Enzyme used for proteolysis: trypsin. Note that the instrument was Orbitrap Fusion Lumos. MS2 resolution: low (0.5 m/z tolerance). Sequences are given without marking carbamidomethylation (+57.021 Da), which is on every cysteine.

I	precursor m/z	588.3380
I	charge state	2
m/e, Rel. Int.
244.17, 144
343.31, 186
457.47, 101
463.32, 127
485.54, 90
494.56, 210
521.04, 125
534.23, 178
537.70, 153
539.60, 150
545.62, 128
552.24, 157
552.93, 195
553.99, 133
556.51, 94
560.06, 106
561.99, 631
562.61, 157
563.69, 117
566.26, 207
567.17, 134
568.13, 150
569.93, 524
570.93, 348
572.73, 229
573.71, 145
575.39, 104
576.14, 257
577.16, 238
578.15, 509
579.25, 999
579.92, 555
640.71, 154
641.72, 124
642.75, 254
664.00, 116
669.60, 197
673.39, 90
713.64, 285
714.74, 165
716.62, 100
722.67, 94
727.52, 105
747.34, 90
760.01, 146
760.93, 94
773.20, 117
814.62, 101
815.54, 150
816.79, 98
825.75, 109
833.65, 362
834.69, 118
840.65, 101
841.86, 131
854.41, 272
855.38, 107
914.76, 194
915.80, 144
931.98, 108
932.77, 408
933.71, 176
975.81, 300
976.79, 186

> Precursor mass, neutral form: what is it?
1174.661 Da; that is (m/z − 1.00728) times 2.

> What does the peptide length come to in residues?
11 amino acid residues.

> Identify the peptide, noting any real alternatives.
AEYVASVLVPK [98%]

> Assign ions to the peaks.
- y2 +PK, 244.17
- y3 +V, 343.31
- y6 +SVL, 642.75
- y7 +A, 713.64
- y9 +YV, 975.81
- b4, 463.32
- b8, 833.65
- b9 +V, 932.77
- b8-H2O, 815.54
- b9-H2O, 914.76
- p-H2O 2+, 579.25
- y7 isotope, 714.74
- b8 isotope, 834.69
- b9-H2O isotope, 915.80
- b9 isotope, 933.71
- y9 isotope, 976.79

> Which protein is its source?
Uncharacterized protein SLP2L2-1 (SLP2L2-1, D8R5E3), residues 676 to 686; number of other genes with the same peptide: 1.

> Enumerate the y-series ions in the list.
y2, y3, y6, y7 and y9.